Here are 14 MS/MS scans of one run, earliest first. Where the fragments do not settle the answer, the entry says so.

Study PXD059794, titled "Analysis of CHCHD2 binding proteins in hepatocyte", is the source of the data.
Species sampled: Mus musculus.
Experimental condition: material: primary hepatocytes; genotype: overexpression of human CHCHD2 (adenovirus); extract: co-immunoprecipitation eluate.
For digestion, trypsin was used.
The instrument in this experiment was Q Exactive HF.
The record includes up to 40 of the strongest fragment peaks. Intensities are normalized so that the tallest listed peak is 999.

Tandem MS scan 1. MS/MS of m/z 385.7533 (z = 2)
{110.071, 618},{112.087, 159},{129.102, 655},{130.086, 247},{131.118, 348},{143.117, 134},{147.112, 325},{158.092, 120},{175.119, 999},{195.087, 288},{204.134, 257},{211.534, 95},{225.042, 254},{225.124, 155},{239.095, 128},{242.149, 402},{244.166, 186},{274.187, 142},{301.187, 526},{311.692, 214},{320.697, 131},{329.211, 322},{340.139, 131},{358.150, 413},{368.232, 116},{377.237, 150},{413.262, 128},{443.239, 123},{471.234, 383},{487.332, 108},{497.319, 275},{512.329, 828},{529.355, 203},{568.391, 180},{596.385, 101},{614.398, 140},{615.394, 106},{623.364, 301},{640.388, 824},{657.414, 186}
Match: LGAVRVR (0.90)
Mods: none; Share of listed intensity explained: 46%; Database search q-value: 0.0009; Precursor neutral mass: 769.492 Da
Peak labels: 175.119 -> y1, 512.329 -> y4-NH3, 640.388 -> y6-NH3, 242.149 -> b3, 329.211 -> y6(2+), 497.319 -> b5, 529.355 -> y4, 657.414 -> y6, 568.391 -> a6, 112.087 -> R-NH3 immonium, 377.237 -> parent-NH3(2+), 274.187 -> y2, 143.117 -> a2, 320.697 -> y6-NH3(2+), 413.262 -> y3-NH3, 158.092 -> y1-NH3, 596.385 -> b6

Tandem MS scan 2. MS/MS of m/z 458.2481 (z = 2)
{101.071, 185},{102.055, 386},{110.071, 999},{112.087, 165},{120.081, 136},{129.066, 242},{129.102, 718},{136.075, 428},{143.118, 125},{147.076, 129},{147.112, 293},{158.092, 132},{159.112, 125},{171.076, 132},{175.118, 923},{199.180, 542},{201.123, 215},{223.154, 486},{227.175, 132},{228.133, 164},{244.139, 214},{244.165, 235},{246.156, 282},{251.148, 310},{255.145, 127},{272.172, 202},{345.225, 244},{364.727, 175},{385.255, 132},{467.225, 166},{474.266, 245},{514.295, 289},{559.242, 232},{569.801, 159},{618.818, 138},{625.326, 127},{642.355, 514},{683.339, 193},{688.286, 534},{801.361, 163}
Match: SSVQEIPR (0.99)
Mods: none; Share of listed intensity explained: 29%; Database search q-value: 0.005; Precursor neutral mass: 914.482 Da
Peak labels: 175.118 -> y1, 642.355 -> y5, 102.055 -> E immonium, 514.295 -> y4, 272.172 -> y2, 101.071 -> Q immonium, 112.087 -> R-NH3 immonium, 385.255 -> y3, 158.092 -> y1-NH3, 147.076 -> a2, 255.145 -> y2-NH3, 625.326 -> y5-NH3

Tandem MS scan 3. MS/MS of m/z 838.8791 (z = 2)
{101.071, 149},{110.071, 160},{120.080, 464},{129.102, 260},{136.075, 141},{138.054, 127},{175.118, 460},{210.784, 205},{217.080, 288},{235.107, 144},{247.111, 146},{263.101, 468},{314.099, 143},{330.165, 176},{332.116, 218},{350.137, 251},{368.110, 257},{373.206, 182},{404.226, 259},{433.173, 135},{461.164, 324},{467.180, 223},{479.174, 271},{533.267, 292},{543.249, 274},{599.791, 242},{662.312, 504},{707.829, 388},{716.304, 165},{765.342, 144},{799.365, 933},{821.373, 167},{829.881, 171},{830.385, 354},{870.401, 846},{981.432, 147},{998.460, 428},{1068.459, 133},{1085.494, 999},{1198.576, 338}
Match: FDSELSQAHEETQR (0.99)
Mods: none; Share of listed intensity explained: 76%; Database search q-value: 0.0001; Precursor neutral mass: 1675.744 Da
Peak labels: 1085.494 -> y9, 799.365 -> y6, 870.401 -> y7, 662.312 -> y5, 263.101 -> b2, 120.080 -> F immonium, 175.118 -> y1, 998.460 -> y8, 707.829 -> y12(2+), 1198.576 -> y10, 461.164 -> b4-H2O, 533.267 -> y4, 217.080 -> int. SE, 543.249 -> y9(2+), 479.174 -> b4, 404.226 -> y3, 350.137 -> b3, 599.791 -> y10(2+), 330.165 -> int. SEL, 110.071 -> H immonium, 101.071 -> Q immonium, 981.432 -> y8-NH3, 235.107 -> a2, 765.342 -> y13(2+), 1068.459 -> y9-NH3

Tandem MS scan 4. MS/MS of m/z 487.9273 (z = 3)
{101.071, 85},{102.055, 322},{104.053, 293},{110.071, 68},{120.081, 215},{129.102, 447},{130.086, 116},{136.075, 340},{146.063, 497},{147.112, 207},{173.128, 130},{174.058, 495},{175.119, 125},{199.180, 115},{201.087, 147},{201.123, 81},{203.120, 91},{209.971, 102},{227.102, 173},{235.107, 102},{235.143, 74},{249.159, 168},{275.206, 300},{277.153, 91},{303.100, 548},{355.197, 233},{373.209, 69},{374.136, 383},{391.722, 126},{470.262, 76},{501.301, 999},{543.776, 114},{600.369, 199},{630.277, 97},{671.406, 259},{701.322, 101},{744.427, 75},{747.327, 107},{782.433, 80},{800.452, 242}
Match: IYVTGSLSHSAQAK (0.60); none of these (0.40)
Precursor neutral mass: 1460.760 Da
Peak labels: 129.102 -> y1-H2O, 136.075 -> Y immonium, 147.112 -> y1, 249.159 -> a2, 130.086 -> y1-NH3, 543.776 -> y11(2+), 277.153 -> b2, 101.071 -> Q immonium, 201.123 -> y2-NH3, 110.071 -> H immonium

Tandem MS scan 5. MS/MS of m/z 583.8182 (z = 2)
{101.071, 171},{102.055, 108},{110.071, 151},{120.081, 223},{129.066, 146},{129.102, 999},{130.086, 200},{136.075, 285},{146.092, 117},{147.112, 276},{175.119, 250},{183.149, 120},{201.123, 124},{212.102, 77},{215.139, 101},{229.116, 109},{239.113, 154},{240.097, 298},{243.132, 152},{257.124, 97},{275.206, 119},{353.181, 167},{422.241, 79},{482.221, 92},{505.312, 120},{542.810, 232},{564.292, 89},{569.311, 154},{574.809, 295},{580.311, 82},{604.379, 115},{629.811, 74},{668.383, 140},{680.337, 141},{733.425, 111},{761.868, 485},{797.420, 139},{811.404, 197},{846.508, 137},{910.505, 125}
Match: QQLEVFM(ox)KK (0.99)
Mods: oxidation on M7; Share of listed intensity explained: 61%; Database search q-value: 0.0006; Precursor neutral mass: 1165.622 Da
Peak labels: 129.102 -> y1-H2O, 240.097 -> b2-NH3, 574.809 -> parent-H2O(2+), 147.112 -> y1, 120.081 -> F immonium, 130.086 -> y1-NH3, 101.071 -> a1, 353.181 -> b3-NH3, 569.311 -> y4, 239.113 -> b2-H2O, 668.383 -> y5, 797.420 -> y6, 846.508 -> y7-CH4SO, 910.505 -> y7, 505.312 -> y4-CH4SO, 275.206 -> y2, 604.379 -> y5-CH4SO, 733.425 -> y6-CH4SO, 102.055 -> E immonium, 257.124 -> b2, 482.221 -> b4-NH3, 580.311 -> b5-H2O, 422.241 -> y3

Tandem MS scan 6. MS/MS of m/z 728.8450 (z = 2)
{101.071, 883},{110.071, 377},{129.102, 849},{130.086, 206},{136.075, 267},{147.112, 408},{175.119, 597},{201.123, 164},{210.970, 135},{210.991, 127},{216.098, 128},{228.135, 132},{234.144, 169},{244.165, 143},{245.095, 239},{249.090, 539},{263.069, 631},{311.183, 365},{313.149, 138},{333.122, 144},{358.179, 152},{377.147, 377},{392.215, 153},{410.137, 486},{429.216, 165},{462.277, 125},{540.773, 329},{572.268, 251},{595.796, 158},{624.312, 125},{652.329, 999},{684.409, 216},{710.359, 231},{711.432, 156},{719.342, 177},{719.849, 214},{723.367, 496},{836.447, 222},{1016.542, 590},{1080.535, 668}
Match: M(ox)TQPM(ox)IAPYSASK (0.99)
Mods: oxidation on M1 and oxidation on M5; Share of listed intensity explained: 62%; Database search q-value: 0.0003; Precursor neutral mass: 1455.675 Da
Peak labels: 652.329 -> y6, 101.071 -> Q immonium, 129.102 -> y1-H2O, 1080.535 -> y10, 1016.542 -> y10-CH4SO, 249.090 -> b2, 723.367 -> y7, 147.112 -> y1, 377.147 -> b3, 540.773 -> y10(2+), 136.075 -> Y immonium, 245.095 -> int. PM(ox), 836.447 -> y8, 130.086 -> y1-NH3, 234.144 -> y2, 429.216 -> int. PM(ox)IA, 595.796 -> y11-H2O(2+), 392.215 -> y4, 358.179 -> int. PM(ox)I, 313.149 -> b3-CH4SO

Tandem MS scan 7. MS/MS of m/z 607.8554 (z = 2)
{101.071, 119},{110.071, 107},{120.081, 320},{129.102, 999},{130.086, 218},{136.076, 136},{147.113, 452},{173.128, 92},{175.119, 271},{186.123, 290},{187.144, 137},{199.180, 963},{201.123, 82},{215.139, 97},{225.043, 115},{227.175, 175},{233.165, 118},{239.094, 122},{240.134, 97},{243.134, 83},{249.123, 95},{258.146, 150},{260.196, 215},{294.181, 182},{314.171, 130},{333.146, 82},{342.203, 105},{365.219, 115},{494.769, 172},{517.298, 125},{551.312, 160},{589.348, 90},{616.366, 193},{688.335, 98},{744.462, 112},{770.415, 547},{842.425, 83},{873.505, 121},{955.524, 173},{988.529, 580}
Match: LIDEKVQELK (0.99)
Mods: none; Share of listed intensity explained: 60%; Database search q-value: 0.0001; Precursor neutral mass: 1213.696 Da
Peak labels: 129.102 -> y1-H2O, 199.180 -> a2, 988.529 -> y8, 147.113 -> y1, 130.086 -> y1-NH3, 260.196 -> y2, 616.366 -> y5, 227.175 -> b2, 494.769 -> y8(2+), 551.312 -> y9(2+), 258.146 -> int. EK, 517.298 -> y4, 873.505 -> y7, 101.071 -> Q immonium, 744.462 -> y6, 342.203 -> b3, 215.139 -> int. EL-CO, 240.134 -> int. EK-H2O, 243.134 -> int. EL

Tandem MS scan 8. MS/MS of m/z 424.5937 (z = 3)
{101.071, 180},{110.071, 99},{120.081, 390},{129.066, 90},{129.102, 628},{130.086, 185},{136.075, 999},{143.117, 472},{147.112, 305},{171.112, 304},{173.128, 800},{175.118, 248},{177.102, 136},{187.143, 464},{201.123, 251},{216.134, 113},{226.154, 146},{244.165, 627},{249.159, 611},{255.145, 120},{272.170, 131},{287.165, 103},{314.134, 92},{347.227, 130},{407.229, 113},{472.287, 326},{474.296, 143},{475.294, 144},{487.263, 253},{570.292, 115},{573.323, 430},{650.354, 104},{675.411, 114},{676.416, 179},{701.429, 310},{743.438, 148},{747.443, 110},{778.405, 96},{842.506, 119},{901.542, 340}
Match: no confident match
Precursor neutral mass: 1270.759 Da

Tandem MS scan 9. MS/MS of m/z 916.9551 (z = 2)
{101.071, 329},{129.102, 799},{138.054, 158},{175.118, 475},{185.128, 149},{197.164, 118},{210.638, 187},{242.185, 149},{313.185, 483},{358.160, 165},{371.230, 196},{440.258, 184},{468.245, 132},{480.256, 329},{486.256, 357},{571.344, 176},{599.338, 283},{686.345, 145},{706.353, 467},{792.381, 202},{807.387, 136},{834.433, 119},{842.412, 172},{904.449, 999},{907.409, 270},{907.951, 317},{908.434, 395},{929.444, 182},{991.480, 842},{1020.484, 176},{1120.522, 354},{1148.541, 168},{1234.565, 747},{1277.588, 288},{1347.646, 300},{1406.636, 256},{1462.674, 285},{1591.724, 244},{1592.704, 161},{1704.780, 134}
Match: KLEDINESPTPEGFTR (0.99)
Mods: none; Share of listed intensity explained: 65%; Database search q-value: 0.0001; Precursor neutral mass: 1831.896 Da
Peak labels: 904.449 -> y8, 991.480 -> y9, 1234.565 -> y11, 175.118 -> y1, 706.353 -> y6, 908.434 -> parent-NH3(2+), 486.256 -> b4, 1120.522 -> y10, 480.256 -> y4, 907.951 -> parent-H2O(2+), 1347.646 -> y12, 1462.674 -> y13, 599.338 -> b5, 1591.724 -> y14, 371.230 -> b3, 929.444 -> b8, 571.344 -> a5, 842.412 -> b7, 358.160 -> int. LED, 242.185 -> b2, 807.387 -> y7, 1704.780 -> y15, 468.245 -> b4-H2O

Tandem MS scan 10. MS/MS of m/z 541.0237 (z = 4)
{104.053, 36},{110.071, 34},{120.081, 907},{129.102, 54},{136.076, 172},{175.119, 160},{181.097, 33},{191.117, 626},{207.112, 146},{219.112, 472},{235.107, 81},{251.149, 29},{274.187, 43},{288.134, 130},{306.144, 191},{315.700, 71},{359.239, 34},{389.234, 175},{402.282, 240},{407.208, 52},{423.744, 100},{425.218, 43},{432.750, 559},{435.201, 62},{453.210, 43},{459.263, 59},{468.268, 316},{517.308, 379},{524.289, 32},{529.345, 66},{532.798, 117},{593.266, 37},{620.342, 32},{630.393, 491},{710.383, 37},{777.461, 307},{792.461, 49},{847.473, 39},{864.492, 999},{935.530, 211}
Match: HIDSASMYQNEKEVGLAIR (0.90)
Mods: none; Share of listed intensity explained: 12%; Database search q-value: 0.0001; Precursor neutral mass: 2160.066 Da
Peak labels: 306.144 -> b6(2+), 136.076 -> Y immonium, 175.119 -> y1, 529.345 -> y5, 435.201 -> b4-H2O, 453.210 -> b4, 593.266 -> b6-H2O, 710.383 -> y12(2+), 104.053 -> M immonium, 359.239 -> y3, 110.071 -> H immonium, 620.342 -> y11-NH3(2+), 251.149 -> b2
Likely interfering peptide: FASFIDKVR (2+), giving 219.112 -> b2, 274.187 -> y2, 402.282 -> y3, 517.308 -> y4, 630.393 -> y5, 777.461 -> y6, 864.492 -> y7, 935.530 -> y8

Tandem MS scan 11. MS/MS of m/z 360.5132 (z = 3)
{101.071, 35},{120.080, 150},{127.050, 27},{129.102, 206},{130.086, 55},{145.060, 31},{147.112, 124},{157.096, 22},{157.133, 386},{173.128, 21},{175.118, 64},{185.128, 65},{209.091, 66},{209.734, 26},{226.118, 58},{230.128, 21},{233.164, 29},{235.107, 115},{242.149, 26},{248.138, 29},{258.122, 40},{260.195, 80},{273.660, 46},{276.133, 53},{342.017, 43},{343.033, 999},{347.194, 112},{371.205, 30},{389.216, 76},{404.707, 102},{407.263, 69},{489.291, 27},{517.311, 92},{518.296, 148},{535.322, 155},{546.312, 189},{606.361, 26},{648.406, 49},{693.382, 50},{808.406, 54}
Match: DGVDFGKWR (0.99)
Mods: none; Share of listed intensity explained: 21%; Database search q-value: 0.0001; Precursor neutral mass: 1078.518 Da
Peak labels: 546.312 -> y4, 120.080 -> F immonium, 347.194 -> y5(2+), 404.707 -> y6(2+), 175.118 -> y1, 808.406 -> y6, 693.382 -> y5, 273.660 -> y4(2+), 145.060 -> a2, 489.291 -> y3

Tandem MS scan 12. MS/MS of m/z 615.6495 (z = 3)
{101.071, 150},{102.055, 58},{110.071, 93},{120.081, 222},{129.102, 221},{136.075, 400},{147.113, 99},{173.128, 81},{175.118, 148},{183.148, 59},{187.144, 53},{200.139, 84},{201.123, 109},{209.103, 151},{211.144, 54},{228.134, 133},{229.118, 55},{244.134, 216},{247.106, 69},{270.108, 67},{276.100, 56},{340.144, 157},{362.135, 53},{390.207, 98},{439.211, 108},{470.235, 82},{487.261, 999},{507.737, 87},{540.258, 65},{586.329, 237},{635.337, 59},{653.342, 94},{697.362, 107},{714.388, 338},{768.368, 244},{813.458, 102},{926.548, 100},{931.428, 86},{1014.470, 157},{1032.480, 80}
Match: AHMVTLDYTVQVPGTGR (0.99)
Mods: none; Share of listed intensity explained: 81%; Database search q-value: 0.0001; Precursor neutral mass: 1843.927 Da
Peak labels: 487.261 -> y5, 136.075 -> Y immonium, 714.388 -> y7, 768.368 -> b7, 586.329 -> y6, 244.134 -> y5(2+), 340.144 -> b3, 1014.470 -> b9-H2O, 209.103 -> b2, 101.071 -> Q immonium, 175.118 -> y1, 228.134 -> int. VQ, 201.123 -> int. VT, 439.211 -> b4, 697.362 -> y7-NH3, 813.458 -> y8, 390.207 -> y4, 653.342 -> b6, 110.071 -> H immonium, 507.737 -> b9-H2O(2+), 931.428 -> b8, 200.139 -> int. VQ-CO, 470.235 -> y5-NH3, 173.128 -> int. VT-CO, 1032.480 -> b9, 540.258 -> b5, 635.337 -> b6-H2O, 229.118 -> int. LD

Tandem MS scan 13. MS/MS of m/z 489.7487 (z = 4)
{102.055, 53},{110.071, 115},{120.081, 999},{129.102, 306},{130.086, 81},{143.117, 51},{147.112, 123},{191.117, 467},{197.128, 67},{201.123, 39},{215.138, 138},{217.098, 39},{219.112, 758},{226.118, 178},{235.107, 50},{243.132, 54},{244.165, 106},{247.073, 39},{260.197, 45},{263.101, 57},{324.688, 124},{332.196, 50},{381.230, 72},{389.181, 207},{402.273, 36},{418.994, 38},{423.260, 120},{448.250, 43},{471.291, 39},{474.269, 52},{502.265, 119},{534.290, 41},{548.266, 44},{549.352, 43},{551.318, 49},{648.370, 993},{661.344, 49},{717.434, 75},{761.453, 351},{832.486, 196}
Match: LEMDLKDLEAHIDTANK (0.90)
Mods: none; Share of listed intensity explained: 16%; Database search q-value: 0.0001; Precursor neutral mass: 1954.966 Da
Peak labels: 129.102 -> y1-H2O, 215.138 -> a2, 147.112 -> y1, 110.071 -> H immonium, 130.086 -> y1-NH3, 243.132 -> b2, 102.055 -> E immonium, 332.196 -> y3, 661.344 -> y6, 548.266 -> y5
Likely interfering peptide: FALPQYLK (2+), giving 219.112 -> b2, 260.197 -> y2, 423.260 -> y3, 551.318 -> y4, 648.370 -> y5, 761.453 -> y6, 832.486 -> y7

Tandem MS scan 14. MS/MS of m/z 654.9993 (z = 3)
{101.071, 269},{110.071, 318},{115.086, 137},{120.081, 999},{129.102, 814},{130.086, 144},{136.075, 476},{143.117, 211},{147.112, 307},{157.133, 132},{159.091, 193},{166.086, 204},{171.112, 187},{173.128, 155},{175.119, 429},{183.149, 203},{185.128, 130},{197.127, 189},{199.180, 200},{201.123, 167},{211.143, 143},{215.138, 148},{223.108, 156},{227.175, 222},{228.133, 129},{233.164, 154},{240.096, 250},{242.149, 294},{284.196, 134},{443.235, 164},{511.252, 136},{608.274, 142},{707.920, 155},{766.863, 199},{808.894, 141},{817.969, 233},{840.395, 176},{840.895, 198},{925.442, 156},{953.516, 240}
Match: LGIFGFLSTGDKHM(ox)PGNR (0.90)
Mods: oxidation on M14; Share of listed intensity explained: 35%; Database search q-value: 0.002; Precursor neutral mass: 1961.976 Da
Peak labels: 120.081 -> F immonium, 175.119 -> y1, 110.071 -> H immonium, 143.117 -> a2, 766.863 -> y14(2+), 840.895 -> y15(2+)+i, 171.112 -> b2, 840.395 -> y15(2+), 443.235 -> y4, 925.442 -> y17(2+), 608.274 -> y11(2+), 284.196 -> b3